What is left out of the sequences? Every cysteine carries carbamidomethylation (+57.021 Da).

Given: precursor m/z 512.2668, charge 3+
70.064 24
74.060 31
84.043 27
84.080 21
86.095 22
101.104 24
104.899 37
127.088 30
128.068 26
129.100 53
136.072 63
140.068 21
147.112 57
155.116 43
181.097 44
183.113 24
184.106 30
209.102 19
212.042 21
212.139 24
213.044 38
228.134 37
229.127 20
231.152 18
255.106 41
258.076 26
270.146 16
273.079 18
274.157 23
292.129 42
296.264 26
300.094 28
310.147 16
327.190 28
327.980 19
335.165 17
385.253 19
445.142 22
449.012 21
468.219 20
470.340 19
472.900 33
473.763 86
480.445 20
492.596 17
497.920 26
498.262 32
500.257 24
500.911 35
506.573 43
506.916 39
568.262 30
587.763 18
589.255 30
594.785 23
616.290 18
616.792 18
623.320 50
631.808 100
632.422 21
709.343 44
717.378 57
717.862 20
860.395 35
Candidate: no confident match
Neutral mass: 1533.779 Da

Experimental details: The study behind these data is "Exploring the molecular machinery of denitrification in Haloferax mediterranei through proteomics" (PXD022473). Species sampled: Haloferax mediterranei ATCC 33500. Recorded for this sample: strain: R-4 (ATCC 33500); material: membrane fraction (detergent micelles); genotype: wild type; treatment: anaerobic with 50 mM nitrate (denitrifying); time: 6 days anaerobic incubation; medium: 20% salt water with 0.5% yeast extract; extract: Triton X-100 solubilised membrane proteins; method: reversed-phase peptide LC, positive ESI QTOF, Auto MS/MS. The protease here was trypsin. Which fragmentation method? CID.